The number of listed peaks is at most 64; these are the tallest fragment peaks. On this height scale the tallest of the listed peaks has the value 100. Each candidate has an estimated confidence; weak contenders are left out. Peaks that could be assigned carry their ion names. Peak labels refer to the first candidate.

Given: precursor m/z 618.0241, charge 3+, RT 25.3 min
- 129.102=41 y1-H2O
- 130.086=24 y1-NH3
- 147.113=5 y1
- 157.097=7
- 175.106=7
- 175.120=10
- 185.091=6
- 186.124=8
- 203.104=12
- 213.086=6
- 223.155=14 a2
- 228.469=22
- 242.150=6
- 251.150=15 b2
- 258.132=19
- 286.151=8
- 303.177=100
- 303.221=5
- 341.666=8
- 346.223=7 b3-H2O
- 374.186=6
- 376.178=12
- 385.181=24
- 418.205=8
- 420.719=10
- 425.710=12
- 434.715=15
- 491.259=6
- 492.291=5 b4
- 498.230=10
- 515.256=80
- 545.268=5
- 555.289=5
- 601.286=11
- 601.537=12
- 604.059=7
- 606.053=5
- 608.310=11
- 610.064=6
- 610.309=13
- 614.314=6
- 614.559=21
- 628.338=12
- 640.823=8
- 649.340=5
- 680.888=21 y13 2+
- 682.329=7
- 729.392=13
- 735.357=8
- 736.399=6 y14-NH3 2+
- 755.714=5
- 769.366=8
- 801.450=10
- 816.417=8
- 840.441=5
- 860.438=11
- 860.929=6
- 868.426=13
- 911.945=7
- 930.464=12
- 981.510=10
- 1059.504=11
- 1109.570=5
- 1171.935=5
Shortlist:
#1 HLLQPPPRPAQPTSGKK	toss-up
Likely also present: TTADRHSVIQNGKENSTIPDQR [z=4] - y1 175.120, b2 203.104, y2 303.177, y3 418.205, y4 515.256, b5 545.268, y5 628.338, b6 682.329, y6 729.392, y7 816.417, b8 868.426, y8 930.464, b9 981.510, y9 1059.504, b10 1109.570

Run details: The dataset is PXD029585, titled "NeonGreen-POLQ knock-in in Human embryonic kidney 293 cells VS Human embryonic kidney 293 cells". The sample was obtained from Homo sapiens. Conditions of this sample: strain: HEK-293T; material: nuclear extract; extract: mNeonGreen-Trap immunoprecipitation. The proteins had been digested by trypsin. Note that the data were acquired on Orbitrap Exploris 480 with HCD fragmentation.